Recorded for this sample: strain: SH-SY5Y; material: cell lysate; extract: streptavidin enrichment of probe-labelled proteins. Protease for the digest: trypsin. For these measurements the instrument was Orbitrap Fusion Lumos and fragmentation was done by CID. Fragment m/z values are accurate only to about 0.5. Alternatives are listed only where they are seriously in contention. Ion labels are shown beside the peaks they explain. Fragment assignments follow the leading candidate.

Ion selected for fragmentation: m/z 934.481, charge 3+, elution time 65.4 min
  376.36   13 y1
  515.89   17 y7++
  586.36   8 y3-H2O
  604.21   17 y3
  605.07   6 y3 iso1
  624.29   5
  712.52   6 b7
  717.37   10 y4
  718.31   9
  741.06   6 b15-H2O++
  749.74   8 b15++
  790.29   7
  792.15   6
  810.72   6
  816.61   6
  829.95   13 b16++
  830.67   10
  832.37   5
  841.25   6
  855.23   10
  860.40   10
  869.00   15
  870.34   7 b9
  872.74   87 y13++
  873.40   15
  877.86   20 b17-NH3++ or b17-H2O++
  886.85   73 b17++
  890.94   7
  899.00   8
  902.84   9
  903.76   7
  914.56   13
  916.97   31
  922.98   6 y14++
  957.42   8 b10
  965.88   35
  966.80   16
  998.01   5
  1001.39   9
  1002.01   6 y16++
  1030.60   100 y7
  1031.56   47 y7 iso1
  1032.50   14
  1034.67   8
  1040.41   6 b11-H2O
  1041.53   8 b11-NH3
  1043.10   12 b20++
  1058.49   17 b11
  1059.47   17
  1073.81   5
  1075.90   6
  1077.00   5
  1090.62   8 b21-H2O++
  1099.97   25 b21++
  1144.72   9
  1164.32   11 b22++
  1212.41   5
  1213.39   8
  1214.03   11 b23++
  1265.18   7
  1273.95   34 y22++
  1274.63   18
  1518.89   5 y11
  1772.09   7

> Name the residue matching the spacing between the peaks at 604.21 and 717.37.
The spacing of 113.16 matches leucine or isoleucine (L/I), whose residue mass is 113.08.

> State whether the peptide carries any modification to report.
Yes, carbamidomethylation on C16 and a TMT 6/10/11-plex tag on K24.

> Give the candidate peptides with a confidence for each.
VRPSTGNSASTPQSQC(+57.02)LPSEIEVK(+229.16) 0.99

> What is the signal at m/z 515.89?
m/z 515.89, ion y7++, the last 7 residues (PSEIEVK), charge 2+.